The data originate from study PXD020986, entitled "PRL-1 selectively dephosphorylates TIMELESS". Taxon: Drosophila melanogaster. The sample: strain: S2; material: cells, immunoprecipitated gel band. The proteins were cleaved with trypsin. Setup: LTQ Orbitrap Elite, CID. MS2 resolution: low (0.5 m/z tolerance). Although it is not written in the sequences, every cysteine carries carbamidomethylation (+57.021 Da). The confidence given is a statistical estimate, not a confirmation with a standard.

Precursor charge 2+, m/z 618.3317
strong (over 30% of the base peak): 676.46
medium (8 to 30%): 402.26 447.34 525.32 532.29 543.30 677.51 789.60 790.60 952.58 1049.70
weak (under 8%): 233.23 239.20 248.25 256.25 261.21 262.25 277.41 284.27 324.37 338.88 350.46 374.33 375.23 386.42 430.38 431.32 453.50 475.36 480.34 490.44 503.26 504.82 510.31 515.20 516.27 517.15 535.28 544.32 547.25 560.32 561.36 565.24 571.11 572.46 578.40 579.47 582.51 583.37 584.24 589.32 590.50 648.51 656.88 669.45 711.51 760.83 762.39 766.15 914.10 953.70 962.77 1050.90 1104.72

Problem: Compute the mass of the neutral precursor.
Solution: In daltons, 1234.649, from (m/z − 1.00728) × 2.

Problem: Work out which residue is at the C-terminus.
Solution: R, that is, arginine.

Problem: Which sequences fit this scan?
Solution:
- WPYLPVGFTR: near certain

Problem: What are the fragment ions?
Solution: 256.25: a2, 284.27: b2, 338.88: y6^2, 447.34: b3, 480.34: y4, 525.32: y9^2, 532.29: a4, 543.30: b4-17, 560.32: b4, 676.46: y6, 677.51: y6 isotope, 789.60: y7, 790.60: y7 isotope, 952.58: y8, 953.70: y8 isotope, 1049.70: y9, 1050.90: y9 isotope

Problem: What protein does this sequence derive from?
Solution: Mediator of RNA polymerase II transcription subunit 13 (skd, Q7KTX8), residues 1775 to 1784.

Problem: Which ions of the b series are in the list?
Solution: b2, b3 and b4.